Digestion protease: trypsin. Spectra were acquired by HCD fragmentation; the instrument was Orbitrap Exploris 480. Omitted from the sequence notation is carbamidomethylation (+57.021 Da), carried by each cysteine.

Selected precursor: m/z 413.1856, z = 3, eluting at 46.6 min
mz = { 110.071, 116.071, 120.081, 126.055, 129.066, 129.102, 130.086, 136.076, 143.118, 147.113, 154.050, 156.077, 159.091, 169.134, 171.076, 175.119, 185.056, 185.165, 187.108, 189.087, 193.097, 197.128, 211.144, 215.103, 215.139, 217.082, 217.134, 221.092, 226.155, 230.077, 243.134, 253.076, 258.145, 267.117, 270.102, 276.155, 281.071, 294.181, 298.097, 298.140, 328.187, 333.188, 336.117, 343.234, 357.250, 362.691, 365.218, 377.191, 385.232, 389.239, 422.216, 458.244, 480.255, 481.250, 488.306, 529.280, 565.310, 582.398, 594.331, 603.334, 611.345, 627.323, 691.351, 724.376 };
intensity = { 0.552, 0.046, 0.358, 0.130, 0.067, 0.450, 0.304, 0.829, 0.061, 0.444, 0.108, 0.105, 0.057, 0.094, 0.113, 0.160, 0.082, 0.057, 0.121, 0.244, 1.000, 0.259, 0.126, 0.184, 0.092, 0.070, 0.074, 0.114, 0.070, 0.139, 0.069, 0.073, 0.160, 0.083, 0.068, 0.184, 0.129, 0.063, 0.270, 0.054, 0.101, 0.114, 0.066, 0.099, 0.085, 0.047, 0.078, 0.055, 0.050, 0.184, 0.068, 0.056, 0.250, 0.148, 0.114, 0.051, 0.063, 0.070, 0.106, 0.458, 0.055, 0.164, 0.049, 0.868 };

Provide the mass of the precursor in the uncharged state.
Evaluating 3 × (m/z − 1.00728) gives 1236.535 Da.

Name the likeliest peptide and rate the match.
- SECHPFFTGR, 99%

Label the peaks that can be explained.
110.07 -> imm(H), 120.08 -> imm(F), 175.12 -> y1+, 189.09 -> a2+, 217.08 -> b2+, 333.19 -> y3+, 362.69 -> y6++, 422.22 -> y7-H2O++, 480.26 -> y4+, 627.32 -> y5+, 724.38 -> y6+